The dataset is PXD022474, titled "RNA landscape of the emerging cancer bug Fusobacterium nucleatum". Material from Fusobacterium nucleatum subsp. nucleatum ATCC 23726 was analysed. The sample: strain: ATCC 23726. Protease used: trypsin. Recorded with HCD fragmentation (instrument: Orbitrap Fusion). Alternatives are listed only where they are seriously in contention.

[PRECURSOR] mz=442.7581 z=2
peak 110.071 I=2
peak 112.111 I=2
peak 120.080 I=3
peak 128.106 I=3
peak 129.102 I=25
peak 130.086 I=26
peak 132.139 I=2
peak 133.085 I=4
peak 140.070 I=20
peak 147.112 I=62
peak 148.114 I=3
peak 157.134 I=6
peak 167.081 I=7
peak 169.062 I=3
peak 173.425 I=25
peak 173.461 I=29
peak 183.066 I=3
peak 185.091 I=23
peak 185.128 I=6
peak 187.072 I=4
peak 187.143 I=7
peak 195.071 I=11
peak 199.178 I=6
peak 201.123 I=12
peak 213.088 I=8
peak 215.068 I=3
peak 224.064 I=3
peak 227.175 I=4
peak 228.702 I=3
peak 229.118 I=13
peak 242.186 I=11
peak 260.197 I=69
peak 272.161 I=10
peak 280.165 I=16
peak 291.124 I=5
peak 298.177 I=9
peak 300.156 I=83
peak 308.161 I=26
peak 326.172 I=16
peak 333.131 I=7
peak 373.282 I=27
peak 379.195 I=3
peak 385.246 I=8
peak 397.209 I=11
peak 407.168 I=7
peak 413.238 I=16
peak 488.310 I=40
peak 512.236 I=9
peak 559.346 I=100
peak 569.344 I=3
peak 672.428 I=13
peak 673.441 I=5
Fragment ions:
| m/z | ion |
|---|---|
| 147.112 | y1 |
| 260.197 | y2 |
| 373.282 | y3 |
| 488.310 | y4 |
| 559.346 | y5 |
| 672.428 | y6 |
| 213.088 | b2 |
| 326.172 | b3 |
| 397.209 | b4 |
| 512.236 | b5 |
| 129.102 | y1-H2O |
| 130.086 | y1-NH3 |
| 242.186 | y2-H2O |
| 308.161 | b3-H2O |
| 379.195 | b4-H2O |
| 185.091 | a2 |
| 298.177 | a3 |
| 157.134 | int IA-CO |
| 185.128 | int IA |
| 187.072 | int AD |
| 201.123 | int DI-CO |
| 227.175 | int IL |
| 229.118 | int DI |
| 300.156 | int IAD |
| 413.238 | int IADI |
| 148.114 | y1 13C |
Suggested sequence: (-17.03)-QTIADILK
Probability correct: 99%
PTMs: cyclisation to pyroglutamate on the N-terminus; Precursor mass error: +0.2 ppm; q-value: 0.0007; Protein: Cysteine desulfurase (nifS, D5RE20); Position in protein: 51-58; Taxon: Fusobacterium nucleatum; Neutral mass: 883.502 Da; Residues whose order the peaks leave open: Q1-T2